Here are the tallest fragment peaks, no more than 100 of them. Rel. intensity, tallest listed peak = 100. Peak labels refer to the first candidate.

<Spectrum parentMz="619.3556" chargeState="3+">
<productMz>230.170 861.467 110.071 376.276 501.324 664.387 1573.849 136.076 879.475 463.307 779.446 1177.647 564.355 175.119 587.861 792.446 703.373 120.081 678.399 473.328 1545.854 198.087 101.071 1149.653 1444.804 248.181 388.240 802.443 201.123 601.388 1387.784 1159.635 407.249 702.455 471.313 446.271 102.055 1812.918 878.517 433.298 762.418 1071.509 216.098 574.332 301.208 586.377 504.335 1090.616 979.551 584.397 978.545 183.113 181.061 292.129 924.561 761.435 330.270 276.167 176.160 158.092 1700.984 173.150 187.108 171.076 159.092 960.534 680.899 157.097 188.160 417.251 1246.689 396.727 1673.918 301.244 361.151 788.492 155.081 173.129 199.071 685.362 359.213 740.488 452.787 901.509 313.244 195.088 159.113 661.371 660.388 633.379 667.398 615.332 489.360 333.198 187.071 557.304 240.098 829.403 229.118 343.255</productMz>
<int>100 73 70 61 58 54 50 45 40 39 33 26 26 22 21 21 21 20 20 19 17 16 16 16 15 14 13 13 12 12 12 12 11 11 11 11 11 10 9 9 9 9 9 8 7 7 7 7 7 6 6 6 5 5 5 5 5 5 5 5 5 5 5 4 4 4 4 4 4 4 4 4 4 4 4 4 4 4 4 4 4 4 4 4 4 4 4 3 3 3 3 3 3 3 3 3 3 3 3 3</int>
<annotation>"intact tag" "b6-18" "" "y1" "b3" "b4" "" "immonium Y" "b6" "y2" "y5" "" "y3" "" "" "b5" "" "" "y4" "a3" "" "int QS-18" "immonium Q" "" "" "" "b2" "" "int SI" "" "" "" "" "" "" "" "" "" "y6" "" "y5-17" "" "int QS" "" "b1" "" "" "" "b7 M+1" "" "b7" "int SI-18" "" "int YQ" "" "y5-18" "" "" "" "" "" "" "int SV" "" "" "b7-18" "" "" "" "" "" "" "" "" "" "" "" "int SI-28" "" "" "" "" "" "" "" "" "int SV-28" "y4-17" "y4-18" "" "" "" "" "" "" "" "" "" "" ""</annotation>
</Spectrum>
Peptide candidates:
#1 (tmt)-ASIYQSVVTNTSK(tmt), probability 99%
Chemical formula: C76[13C]8H140N18[15N]2O26 | Precursor error: -0.4 ppm | Backbone bonds with an ion: 12 of 12 | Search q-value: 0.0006 | From protein: Flavin-containing monooxygenase 2 (FMO2, Q99518) | Species: Homo sapiens | Residues whose order the peaks leave open: none

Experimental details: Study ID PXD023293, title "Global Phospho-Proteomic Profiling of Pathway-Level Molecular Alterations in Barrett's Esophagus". Derived from Homo sapiens. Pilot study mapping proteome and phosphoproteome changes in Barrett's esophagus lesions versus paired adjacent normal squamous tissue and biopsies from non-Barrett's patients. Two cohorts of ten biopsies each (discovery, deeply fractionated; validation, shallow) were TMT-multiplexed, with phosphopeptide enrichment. Conditions of this sample: material: esophageal biopsy; multiplexed: Barrett's esophagus, paired adjacent normal and non-Barrett's control biopsies. Enzyme: trypsin. Source instrument: Q Exactive HF-X. Processing: isotope clusters collapsed and converted to charge 1; other peaks left as measured.